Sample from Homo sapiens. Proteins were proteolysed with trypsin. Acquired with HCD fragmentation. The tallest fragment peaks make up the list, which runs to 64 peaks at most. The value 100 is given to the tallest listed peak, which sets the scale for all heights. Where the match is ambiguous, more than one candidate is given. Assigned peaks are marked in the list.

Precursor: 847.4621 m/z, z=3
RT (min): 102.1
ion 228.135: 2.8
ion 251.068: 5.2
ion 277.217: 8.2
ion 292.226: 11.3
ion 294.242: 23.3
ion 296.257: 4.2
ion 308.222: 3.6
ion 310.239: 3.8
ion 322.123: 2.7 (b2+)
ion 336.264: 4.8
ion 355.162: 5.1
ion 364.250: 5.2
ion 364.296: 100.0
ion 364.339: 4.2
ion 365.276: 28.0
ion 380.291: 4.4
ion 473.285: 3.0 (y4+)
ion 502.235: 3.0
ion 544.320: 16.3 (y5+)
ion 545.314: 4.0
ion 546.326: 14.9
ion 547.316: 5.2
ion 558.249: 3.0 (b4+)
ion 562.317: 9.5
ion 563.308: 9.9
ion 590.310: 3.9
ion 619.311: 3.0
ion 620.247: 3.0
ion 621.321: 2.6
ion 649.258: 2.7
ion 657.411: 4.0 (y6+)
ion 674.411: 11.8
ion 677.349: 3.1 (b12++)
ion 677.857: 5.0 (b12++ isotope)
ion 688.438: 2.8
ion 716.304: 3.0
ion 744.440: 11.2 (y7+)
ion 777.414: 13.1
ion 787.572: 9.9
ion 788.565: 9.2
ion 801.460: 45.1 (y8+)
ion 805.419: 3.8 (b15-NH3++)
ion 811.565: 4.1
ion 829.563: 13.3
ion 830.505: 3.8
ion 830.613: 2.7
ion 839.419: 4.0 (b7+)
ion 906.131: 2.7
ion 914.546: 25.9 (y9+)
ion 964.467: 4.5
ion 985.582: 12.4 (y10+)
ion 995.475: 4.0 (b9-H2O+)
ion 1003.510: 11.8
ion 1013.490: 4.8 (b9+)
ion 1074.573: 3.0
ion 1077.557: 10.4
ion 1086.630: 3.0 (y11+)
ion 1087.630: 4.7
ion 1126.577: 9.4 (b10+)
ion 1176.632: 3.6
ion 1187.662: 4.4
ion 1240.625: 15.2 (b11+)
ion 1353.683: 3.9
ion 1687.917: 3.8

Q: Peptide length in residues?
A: 24 residues.

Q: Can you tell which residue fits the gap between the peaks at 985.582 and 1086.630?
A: The spacing comes out at 101.048. That corresponds to threonine (T), residue mass 101.048.

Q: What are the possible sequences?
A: [Carbamyl]-FMVHPAISSINLTTALGSLANIAR
Conf.: firm

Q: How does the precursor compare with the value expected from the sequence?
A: Error +2.5 ppm vs. calculated m/z 847.4600.

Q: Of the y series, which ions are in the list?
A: y4, y5, y6, y7, y8, y9, y10 and y11.